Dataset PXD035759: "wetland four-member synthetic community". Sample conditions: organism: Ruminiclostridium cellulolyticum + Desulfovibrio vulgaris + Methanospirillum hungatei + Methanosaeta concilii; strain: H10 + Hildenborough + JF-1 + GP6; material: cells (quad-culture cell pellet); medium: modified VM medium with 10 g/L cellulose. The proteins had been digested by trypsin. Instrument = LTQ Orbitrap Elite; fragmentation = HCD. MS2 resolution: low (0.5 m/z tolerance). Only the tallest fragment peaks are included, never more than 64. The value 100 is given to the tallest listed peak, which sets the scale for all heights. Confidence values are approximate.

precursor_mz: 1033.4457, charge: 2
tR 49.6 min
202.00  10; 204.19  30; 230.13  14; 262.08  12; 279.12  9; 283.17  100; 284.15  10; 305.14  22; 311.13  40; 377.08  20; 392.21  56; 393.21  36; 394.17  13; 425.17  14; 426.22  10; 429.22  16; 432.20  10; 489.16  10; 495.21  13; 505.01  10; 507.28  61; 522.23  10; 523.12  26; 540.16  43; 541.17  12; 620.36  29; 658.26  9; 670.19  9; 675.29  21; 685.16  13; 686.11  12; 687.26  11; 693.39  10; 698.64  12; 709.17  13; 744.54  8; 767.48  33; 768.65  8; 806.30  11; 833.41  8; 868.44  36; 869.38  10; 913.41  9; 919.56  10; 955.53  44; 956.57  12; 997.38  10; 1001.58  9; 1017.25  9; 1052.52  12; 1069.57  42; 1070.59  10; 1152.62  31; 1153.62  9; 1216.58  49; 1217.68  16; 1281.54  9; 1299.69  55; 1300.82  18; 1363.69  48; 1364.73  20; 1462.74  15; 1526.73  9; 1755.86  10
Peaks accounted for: 204.19 [y2]; 283.17 [a2]; 305.14 [y3]; 311.13 [b2]; 392.21 [y4]; 425.17 [b3]; 507.28 [y5]; 522.23 [b4-H2O]; 523.12 [b4-NH3]; 540.16 [b4]; 541.17 [b4 M+1]; 620.36 [y6]; 675.29 [a5]; 767.48 [y7]; 768.65 [y7 M+1]; 833.41 [b6-NH3]; 868.44 [y8]; 869.38 [y8 M+1]; 955.53 [y9]; 956.57 [y9 M+1]; 997.38 [b7]; 1052.52 [y10-NH3]; 1069.57 [y10]; 1070.59 [y10 M+1]; 1216.58 [y11]; 1217.68 [y11 M+1]; 1281.54 [b10-H2O]; 1299.69 [b10]; 1300.82 [b10 M+1]; 1363.69 [y12]; 1364.73 [y12 M+1]; 1526.73 [y13]; 1755.86 [y15]
Best match: YFNDYFM(ox)NSTFLDSTGK 99%
Calculated monoisotopic mass: 2064.8775 Da
Mass error: -0.3 ppm
Backbone bonds with an ion: 14 of 16
From protein: Glucanase (cel9P, Q0PRM9)
Species: Ruminiclostridium cellulolyticum
Neutral mass: 2064.877 Da
Residues whose order the peaks leave open: Y1-F2, G16-K17